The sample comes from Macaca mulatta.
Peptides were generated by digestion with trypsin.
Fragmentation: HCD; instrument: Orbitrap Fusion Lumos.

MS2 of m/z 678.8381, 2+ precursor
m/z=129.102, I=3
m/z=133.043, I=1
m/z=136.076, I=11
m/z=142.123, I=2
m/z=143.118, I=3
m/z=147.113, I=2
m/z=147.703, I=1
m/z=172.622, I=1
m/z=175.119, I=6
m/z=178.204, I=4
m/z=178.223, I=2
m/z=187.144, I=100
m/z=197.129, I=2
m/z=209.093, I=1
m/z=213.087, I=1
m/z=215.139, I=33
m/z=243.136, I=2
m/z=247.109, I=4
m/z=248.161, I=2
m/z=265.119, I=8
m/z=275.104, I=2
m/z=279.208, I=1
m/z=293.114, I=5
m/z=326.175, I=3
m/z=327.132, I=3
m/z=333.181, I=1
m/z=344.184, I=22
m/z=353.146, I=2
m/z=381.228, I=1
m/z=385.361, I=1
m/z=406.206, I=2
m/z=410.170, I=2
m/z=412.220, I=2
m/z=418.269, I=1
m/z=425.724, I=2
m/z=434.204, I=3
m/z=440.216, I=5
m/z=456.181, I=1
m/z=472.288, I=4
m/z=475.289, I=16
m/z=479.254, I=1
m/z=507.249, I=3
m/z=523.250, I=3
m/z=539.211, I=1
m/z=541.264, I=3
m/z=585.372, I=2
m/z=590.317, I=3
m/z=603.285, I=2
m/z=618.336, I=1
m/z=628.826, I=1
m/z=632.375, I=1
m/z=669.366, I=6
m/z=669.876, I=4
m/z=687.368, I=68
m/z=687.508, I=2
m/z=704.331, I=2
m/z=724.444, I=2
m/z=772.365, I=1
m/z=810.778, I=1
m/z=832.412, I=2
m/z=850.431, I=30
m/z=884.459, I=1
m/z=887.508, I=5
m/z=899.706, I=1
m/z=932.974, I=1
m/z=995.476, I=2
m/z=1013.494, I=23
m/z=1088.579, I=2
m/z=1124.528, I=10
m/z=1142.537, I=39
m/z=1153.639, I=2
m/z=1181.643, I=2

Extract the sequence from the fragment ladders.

The neutral mass of the precursor (m/z 678.8381, 2+) is 1355.662 Da.

Starting from water plus a proton (19.018), the y series reads from the C-terminus:
y1 147.113: +128.095 = K
y2 248.161: +101.048 = T
y4 418.269: +170.108 = perhaps A + V, or G + L/I (order unknown)
y5 475.289: +57.020 = G
y6 590.317: +115.028 = maybe D
y7 687.368: +97.051 = P
y8 850.431: +163.063 = Y
y9 1013.494: +163.063 = Y
y10 1142.537: +129.043 = E
MH+ - last y ion: 214.13 = perhaps L/I + T (order unknown)

Starting from a proton (1.007), the b series reads from the N-terminus:
b2 215.139: +214.132 = perhaps L/I + T (order unknown)
b3 344.184: +129.045 = E
b4 507.249: +163.065 = Y

Partial sequence: <gap 214.132>EYYP<gap 115.028>G<gap 170.108>TK.

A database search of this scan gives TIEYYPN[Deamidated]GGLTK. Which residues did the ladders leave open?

- TI: calculated 214.132, observed 214.132
- N[Deamidated]: calculated 115.027, observed 115.028
- GL: calculated 170.106, observed 170.108
Peptide mass: 1355.661 Da (calculated).

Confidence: near certain, 99%
Assignments: 129.10 (y(1)-H2O), 136.08 (immonium Y), 147.11 (y(1)), 187.14 (a(2)), 197.13 (b(2)-H2O), 213.09 (int PN[Deamidated]), 215.14 (b(2)), 243.14 (int IE), 248.16 (y(2)), 265.12 (int EY-CO), 275.10 (int EY-H2O), 293.11 (int EY), 326.18 (b(3)-H2O), 327.13 (int PN[Deamidated]GG), 344.18 (b(3)), 418.27 (y(4)), 425.72 (y(8)^2+), 440.22 (int PN[Deamidated]GGL), 456.18 (int EYY), 475.29 (y(5)), 479.25 (a(4)), 507.25 (b(4)), 541.26 (int PN[Deamidated]GGLT), 590.32 (y(6)), 669.37 (y(7)-H2O), 687.37 (y(7)), 832.41 (y(8)-H2O), 850.43 (y(8)), 995.48 (y(9)-H2O), 1013.49 (y(9)), 1124.53 (y(10)-H2O), 1142.54 (y(10))